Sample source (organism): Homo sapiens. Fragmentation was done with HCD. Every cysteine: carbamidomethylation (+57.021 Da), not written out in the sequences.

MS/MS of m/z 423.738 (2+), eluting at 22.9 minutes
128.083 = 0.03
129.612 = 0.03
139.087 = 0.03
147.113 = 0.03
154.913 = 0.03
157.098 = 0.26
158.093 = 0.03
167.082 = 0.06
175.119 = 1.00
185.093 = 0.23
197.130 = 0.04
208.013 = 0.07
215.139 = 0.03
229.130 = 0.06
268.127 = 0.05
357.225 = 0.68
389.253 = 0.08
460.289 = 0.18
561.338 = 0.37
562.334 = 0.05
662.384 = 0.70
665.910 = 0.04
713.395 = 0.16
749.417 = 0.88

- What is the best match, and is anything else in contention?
  - PSTTATLR (confident, 99%)

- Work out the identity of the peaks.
  175.12 y1, 749.42 y7, 662.38 y6, 561.34 y5, 157.10 a2, 185.09 b2, 460.29 y4, 389.25 y3, 167.08 b2-18, 268.13 b3-18, 197.13 int(TL-18), 215.14 int(TL), 158.09 y1-17

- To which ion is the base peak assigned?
  m/z 175.119, ion y1, the last residue (R), charge 1+.